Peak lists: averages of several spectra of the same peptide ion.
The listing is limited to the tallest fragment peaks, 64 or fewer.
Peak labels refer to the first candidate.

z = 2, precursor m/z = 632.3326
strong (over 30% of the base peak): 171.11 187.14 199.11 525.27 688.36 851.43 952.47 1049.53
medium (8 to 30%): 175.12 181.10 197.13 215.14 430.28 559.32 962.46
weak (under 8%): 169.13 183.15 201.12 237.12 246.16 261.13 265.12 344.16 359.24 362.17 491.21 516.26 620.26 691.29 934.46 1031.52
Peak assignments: {"y1 +R": 175.12, "y2 +A": 246.16, "y3 +I": 359.24, "y4 +A": 430.28, "y5 +E": 559.32, "y6 +E": 688.36, "y7 +Y": 851.43, "y8 +T": 952.47, "y9 +P": 1049.53, "y9^2": 525.27, "b2 +TL": 215.14, "y8-H2O": 934.46, "y9-H2O": 1031.52, "y9-H2O^2": 516.26, "b2-H2O": 197.13, "a2": 187.14, "internal PT-CO": 171.11, "internal PT-H2O": 181.10, "internal PT": 199.11, "internal TY-CO": 237.12, "internal TY": 265.12, "internal PTY-H2O": 344.16, "internal PTY": 362.17, "internal PTYE": 491.21, "internal PTYEE": 620.26, "internal PTYEEA": 691.29}
Proposed sequence: TLPTYEEAIAR
P(correct): 99%
Explained intensity: 95%
Backbone bonds with an ion: 9 of 10
Organism: Escherichia coli
Stretches of unproven order: T1-L2

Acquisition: The sample was sourced from Escherichia coli. Precursors were fragmented using HCD.